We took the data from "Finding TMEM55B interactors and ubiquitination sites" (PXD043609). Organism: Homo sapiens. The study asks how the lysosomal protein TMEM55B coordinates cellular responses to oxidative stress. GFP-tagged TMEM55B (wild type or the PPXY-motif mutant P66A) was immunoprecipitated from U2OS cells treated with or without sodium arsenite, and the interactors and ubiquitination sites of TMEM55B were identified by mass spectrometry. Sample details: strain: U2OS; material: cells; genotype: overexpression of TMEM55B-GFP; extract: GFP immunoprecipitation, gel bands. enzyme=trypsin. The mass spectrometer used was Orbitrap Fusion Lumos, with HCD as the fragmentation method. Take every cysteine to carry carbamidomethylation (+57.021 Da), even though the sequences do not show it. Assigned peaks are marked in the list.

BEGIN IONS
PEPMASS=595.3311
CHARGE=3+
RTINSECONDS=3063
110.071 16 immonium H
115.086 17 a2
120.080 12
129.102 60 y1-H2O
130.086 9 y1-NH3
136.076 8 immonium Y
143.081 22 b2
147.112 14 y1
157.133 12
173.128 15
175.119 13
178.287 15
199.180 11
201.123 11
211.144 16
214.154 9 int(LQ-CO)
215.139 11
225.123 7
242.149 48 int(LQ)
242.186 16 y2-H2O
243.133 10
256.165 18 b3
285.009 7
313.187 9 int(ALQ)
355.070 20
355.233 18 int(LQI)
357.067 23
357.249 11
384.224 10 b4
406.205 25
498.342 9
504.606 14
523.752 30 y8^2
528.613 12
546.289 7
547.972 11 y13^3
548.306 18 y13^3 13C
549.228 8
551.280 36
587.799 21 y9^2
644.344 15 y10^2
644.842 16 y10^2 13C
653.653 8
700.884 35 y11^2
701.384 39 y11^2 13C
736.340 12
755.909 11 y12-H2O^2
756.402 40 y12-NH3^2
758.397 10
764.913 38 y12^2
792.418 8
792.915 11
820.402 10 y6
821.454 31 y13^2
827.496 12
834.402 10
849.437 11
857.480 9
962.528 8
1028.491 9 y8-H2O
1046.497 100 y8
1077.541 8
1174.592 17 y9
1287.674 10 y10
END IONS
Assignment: AALQILKPEEHMYLK - high, 99%
Mods: none | Calculated mass: 1782.9702 Da | Error: +0.7 ppm | Explained intensity: 64% | Protein's organism: Homo sapiens | Precursor neutral mass: 1782.971 Da | Residues whose order the peaks leave open: P8-E9, E10-L14